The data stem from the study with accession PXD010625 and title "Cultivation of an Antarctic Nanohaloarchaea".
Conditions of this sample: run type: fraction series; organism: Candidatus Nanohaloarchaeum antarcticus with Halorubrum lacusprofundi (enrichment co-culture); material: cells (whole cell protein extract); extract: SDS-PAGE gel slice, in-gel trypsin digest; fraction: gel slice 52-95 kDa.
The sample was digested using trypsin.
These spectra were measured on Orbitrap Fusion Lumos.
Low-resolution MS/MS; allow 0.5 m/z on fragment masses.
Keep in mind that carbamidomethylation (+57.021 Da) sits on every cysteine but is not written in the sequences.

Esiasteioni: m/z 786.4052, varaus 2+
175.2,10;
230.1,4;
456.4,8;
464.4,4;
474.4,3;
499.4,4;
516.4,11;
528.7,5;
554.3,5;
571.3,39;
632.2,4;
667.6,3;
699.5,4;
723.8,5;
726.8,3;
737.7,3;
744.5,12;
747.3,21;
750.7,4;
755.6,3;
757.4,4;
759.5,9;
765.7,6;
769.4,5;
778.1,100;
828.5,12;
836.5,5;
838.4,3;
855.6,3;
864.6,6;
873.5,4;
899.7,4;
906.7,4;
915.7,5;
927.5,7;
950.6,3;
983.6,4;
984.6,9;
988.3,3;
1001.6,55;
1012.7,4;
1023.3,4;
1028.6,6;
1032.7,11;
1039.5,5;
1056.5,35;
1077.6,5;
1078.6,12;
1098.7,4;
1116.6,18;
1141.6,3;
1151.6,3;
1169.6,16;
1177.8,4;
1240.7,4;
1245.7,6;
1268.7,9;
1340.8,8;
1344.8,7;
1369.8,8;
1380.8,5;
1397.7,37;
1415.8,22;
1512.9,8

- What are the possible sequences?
  1. RAVEDQEVEIVER	0.99

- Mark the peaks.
  175.2 is y1, 456.4 is b4, 499.4 is y4-17, 516.4 is y4, 554.3 is b5-17, 571.3 is b5, 744.5 is y6, 828.5 is b7, 855.6 is y7-18, 873.5 is y7, 927.5 is b8, 983.6 is y8-18, 984.6 is y8-17, 1001.6 is y8, 1028.6 is a9, 1039.5 is b9-17, 1056.5 is b9, 1098.7 is y9-18, 1116.6 is y9, 1141.6 is a10, 1151.6 is b10-18, 1169.6 is b10, 1240.7 is a11, 1245.7 is y10, 1268.7 is b11, 1344.8 is y11, 1369.8 is a12, 1380.8 is b12-17, 1397.7 is b12, 1415.8 is y12

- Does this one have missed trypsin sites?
  The chain stayed uncut after R1, which makes 1.

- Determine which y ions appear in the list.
  y1, y4, y6, y7, y8, y9, y10, y11 and y12.